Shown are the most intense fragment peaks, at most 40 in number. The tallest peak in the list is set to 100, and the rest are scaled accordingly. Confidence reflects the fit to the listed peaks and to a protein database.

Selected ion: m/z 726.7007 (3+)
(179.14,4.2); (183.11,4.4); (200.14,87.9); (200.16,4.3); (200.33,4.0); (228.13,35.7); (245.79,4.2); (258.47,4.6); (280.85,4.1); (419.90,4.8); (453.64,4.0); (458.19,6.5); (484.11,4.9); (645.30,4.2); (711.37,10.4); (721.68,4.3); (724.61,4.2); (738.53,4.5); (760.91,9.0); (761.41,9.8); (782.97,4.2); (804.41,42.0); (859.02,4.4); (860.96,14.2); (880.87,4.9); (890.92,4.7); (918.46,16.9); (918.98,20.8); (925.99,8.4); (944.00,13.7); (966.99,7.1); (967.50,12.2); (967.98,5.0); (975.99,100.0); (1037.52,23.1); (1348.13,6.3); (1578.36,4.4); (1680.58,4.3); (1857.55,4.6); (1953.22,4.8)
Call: NIDDLSVLM(ox)DHVKQIGHK(succ) (confidence 0.75); else NIDDLSVLM(ox)DHVK(succ)QIGHK (confidence 0.15)
Protein match: Flavohemoprotein (YHB1, P39676); Position in protein: 67-84; Observed mass: 2177.080 Da
Marked peaks (top candidate): 200.14 [a2], 228.13 [b2], 458.19 [b4], 711.37 [y11 2+], 760.91 [y12 2+], 761.41 [y12 2+ isotope], 804.41 [y13 2+], 860.96 [y14 2+], 918.46 [y15 2+], 944.00 [y16-CH4SO 2+], 966.99 [y16-H2O 2+], 967.50 [y16-H2O 2+ isotope], 975.99 [y16 2+]

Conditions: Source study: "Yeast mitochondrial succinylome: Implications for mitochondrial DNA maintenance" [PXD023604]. The sample comes from Saccharomyces cerevisiae. Recorded for this sample: material: mitochondria (mitoplasts); genotype: wild type; extract: anti-succinyllysine enrichment. enzyme=trypsin. The spectra come from LTQ Orbitrap Elite, and fragmentation was by HCD.